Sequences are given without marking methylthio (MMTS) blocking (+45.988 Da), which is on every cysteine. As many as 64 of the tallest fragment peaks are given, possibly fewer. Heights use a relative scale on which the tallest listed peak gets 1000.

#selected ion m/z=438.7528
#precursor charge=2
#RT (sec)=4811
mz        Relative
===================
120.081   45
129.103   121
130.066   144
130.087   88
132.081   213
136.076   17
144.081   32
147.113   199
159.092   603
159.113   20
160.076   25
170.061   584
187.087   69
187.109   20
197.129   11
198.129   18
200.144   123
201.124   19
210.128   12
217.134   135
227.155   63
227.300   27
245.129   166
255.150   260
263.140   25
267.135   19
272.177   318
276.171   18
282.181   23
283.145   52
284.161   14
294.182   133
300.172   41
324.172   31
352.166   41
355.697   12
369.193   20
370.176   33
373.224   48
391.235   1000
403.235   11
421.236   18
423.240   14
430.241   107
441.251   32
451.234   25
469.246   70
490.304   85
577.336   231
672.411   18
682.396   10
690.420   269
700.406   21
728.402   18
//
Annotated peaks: {"y(1)": 147.113, "y(2)": 294.182, "y(3)": 391.235, "y(4)": 490.304, "y(5)": 577.336, "y(6)": 690.420, "b(2)": 300.172, "y(1)-H2O": 129.103, "y(1)-NH3": 130.087, "y(2)-H2O": 276.171, "y(3)-H2O": 373.224, "y(6)-H2O": 672.411, "b(3)-H2O": 369.193, "a(2)": 272.177, "precursor-NH3(2+)": 430.241, "int SV-CO": 159.113, "int SV": 187.109, "int VP": 197.129, "int LS": 201.124, "int PF-CO": 217.134, "int PF": 245.129, "int SVP": 284.161, "imm F": 120.081, "imm W": 159.092}
Peptide matches:
#1 WLSVPFK - 0.99
Mods: none
Chemical formula: C45H65N9O9
Theoretical neutral mass: 875.4905 Da
Error: +0.6 ppm
Explained intensity: 65%
Bonds covered: 6 of 6
Measured neutral mass: 875.491 Da

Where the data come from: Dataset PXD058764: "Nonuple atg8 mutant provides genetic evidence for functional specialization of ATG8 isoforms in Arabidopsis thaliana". Taxon: Arabidopsis thaliana. Sample details: strain: Col-0; material: seedlings, 7-day-old; extract: streptavidin pull-down of biotinylated proteins, on-bead trypsin digest. Protein cleavage by trypsin. For these measurements the instrument was Orbitrap Exploris 480 and fragmentation was done by HCD.